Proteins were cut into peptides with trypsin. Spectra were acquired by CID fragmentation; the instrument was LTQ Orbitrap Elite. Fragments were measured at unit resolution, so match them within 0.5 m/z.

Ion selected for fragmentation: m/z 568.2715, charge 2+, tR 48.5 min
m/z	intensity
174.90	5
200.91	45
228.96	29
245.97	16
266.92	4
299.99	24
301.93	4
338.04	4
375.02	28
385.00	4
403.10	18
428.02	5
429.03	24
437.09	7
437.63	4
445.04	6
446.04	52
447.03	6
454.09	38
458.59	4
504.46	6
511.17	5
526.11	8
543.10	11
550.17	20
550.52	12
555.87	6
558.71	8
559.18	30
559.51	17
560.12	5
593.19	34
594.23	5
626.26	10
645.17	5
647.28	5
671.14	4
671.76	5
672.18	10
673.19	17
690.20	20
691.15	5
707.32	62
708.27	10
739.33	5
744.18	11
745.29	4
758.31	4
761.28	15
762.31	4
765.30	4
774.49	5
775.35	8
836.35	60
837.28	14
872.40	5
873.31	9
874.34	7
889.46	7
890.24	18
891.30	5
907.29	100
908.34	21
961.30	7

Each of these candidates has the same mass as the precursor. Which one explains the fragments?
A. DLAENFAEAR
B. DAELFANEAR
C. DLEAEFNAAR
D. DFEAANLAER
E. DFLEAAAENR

Option A.

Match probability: 0.99
Fragment annotation:
174.90: y1
200.91: a2
228.96: b2
245.97: y2
299.99: b3
375.02: y3
428.02: y4-H2O
429.03: b4
446.04: y4
447.03: y4 isotope
454.09: y8++
526.11: b5-NH3
543.10: b5
559.18: p-H2O++
593.19: y5
594.23: y5 isotope
672.18: b6-H2O
673.19: b6-NH3
690.20: b6
691.15: b6 isotope
707.32: y6
708.27: y6 isotope
744.18: b7-NH3
745.29: b7-NH3 isotope
761.28: b7
762.31: b7 isotope
836.35: y7
837.28: y7 isotope
873.31: b8-NH3
890.24: b8
891.30: b8 isotope
907.29: y8
908.34: y8 isotope
961.30: b9